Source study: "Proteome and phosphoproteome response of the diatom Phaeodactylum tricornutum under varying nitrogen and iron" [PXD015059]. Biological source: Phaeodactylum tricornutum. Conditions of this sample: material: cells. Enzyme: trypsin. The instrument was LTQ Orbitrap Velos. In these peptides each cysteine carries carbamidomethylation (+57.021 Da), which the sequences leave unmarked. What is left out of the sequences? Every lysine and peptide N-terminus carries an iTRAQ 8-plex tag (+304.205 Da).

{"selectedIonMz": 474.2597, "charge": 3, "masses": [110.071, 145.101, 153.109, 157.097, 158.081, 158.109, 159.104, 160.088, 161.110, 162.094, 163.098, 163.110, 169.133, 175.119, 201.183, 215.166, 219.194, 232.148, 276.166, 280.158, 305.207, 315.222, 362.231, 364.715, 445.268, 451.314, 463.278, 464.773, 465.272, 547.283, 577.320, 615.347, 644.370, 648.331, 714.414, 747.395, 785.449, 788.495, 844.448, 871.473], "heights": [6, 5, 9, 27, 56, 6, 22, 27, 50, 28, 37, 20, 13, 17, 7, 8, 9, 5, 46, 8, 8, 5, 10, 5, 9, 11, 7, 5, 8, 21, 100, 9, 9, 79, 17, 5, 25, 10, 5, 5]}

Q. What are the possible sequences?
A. GTNPVTGVDTR [99%]

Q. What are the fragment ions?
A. 175.12: y1+, 276.17: y2+, 362.23: b1+, 445.27: b2-H2O+, 463.28: b2+, 547.28: y5+, 577.32: b3+, 648.33: y6+, 747.40: y7+, 844.45: y8+

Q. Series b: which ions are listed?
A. b1, b2 and b3.